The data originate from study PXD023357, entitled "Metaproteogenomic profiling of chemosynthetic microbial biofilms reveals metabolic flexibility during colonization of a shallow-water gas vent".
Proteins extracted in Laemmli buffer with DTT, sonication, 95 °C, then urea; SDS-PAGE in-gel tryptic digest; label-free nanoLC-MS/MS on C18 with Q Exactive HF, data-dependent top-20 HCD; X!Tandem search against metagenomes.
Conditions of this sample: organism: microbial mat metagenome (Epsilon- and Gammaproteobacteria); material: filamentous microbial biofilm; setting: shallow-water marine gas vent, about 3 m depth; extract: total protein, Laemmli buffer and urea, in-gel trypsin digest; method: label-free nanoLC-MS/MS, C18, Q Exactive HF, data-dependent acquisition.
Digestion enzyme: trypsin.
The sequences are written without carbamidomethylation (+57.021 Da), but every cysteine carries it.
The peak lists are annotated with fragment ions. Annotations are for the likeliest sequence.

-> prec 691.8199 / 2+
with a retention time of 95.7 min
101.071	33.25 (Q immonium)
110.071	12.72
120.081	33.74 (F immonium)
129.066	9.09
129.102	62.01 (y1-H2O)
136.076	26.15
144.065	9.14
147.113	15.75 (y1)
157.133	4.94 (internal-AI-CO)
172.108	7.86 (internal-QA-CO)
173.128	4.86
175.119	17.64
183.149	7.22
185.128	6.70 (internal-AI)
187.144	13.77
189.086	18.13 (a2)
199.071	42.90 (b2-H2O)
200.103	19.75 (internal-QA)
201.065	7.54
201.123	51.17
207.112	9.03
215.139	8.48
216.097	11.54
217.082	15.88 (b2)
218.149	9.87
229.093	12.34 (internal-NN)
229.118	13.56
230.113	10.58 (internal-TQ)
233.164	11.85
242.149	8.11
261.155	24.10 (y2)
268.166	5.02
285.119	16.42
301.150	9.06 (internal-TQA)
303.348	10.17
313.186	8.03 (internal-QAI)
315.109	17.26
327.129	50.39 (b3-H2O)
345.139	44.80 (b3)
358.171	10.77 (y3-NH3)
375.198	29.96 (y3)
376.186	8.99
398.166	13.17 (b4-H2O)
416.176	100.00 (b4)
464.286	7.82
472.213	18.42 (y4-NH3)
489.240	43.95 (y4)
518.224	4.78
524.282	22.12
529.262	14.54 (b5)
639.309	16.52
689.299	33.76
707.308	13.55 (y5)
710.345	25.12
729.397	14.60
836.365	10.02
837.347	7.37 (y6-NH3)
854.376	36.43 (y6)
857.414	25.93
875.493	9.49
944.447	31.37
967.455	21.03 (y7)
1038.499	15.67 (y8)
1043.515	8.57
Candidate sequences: {"DTQAIFW(diox)NNNK": 0.90}
Chemical formula: C60H87N17O21
Calculated mass: 1381.6262 Da
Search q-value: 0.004
Observed mass: 1381.625 Da